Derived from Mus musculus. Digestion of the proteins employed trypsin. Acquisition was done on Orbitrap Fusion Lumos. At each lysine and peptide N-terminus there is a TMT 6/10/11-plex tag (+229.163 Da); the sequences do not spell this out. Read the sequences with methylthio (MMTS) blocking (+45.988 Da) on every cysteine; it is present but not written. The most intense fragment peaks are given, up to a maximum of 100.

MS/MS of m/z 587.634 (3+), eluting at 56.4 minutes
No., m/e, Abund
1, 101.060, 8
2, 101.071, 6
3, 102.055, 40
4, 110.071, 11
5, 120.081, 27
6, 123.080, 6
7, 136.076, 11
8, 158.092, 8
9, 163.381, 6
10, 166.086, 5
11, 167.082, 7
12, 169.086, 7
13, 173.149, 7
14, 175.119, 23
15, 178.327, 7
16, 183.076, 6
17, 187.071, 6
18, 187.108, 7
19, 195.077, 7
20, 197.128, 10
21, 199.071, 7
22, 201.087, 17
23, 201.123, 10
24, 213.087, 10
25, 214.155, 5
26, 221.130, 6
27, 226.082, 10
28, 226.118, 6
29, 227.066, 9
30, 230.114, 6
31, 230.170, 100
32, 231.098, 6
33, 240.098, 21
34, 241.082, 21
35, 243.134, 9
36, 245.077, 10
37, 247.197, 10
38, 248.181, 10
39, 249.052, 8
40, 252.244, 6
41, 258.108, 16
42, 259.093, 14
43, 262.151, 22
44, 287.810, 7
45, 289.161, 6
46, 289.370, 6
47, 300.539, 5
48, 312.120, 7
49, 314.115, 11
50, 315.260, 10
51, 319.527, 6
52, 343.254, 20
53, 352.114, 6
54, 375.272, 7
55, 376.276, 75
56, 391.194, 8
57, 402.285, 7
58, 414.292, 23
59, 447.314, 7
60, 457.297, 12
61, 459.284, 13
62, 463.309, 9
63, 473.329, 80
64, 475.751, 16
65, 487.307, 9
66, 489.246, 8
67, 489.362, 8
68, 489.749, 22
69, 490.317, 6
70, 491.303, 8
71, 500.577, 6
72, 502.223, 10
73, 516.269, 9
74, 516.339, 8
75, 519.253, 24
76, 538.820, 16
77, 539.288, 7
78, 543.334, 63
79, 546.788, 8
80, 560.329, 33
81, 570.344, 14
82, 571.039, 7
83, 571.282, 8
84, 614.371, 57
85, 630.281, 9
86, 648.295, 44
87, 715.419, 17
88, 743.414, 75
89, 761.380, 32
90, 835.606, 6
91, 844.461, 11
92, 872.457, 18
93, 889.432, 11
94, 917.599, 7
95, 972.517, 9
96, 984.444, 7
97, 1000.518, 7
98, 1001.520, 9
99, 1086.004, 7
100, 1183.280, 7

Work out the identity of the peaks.
175.119 is y1 +R; 262.151 is y2 +S; 391.194 is y3 +E; 519.253 is y4 +Q; 648.295 is y5 +E; 761.380 is y6 +L; 889.432 is y7 +Q; 343.254 is b1 +L; 414.292 is b2 +A; 543.334 is b3 +Q[Deamidated]; 614.371 is b4 +A; 743.414 is b5 +E; 872.457 is b6 +E; 1000.518 is b7 +Q; 158.092 is y1-NH3; 502.223 is y4-NH3; 630.281 is y5-H2O; 315.260 is a1; 715.419 is a5; 844.461 is a6; 972.517 is a7; 101.071 is imm Q; 102.055 is imm E; 230.170 is tag ion; 1001.520 is b7+i

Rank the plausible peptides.
LAQ[Deamidated]AEEQLEQESR
Reliability: almost certain, 99%